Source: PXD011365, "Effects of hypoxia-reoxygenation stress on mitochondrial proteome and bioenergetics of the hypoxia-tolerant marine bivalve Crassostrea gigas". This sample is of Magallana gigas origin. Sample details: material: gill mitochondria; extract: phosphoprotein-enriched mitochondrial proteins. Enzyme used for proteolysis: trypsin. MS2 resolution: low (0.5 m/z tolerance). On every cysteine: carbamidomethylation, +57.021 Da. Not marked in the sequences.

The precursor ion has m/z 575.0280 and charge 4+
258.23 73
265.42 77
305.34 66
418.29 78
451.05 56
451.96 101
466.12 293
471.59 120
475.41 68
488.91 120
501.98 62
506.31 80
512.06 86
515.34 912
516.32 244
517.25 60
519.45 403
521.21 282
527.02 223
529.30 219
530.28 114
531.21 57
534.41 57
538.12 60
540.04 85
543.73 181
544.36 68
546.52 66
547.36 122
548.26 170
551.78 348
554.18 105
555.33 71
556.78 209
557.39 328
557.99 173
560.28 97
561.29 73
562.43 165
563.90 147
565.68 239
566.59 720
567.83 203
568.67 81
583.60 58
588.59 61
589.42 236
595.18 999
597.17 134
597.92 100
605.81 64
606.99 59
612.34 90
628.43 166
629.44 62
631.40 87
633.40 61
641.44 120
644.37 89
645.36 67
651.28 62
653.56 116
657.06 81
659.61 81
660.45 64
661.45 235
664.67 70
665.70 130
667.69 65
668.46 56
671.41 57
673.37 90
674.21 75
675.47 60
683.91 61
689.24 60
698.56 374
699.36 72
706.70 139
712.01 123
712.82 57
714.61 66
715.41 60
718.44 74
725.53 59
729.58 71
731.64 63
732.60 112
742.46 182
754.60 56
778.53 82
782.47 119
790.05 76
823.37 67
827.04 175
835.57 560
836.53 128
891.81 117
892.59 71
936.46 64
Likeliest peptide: VWHIEHFTCANCNLPLGTK (very strong)
Mods: only the fixed ones
Theoretical neutral mass: 2296.0881 Da
Precursor mass error: -2.3 ppm
Explained intensity: 34%
Precursor neutral mass: 2296.083 Da
Identified fragments:
305.34 → y3
418.29 → y4
451.96 → y8++
515.34 → y5
516.32 → y5 iso1
519.45 → b12+++
544.36 → y10++
557.39 → b13+++
595.18 → b14+++
605.81 → b9++
628.43 → y6
629.44 → y6 iso1
641.44 → b10++
698.56 → b11++
742.46 → y7
778.53 → b12++
835.57 → b13++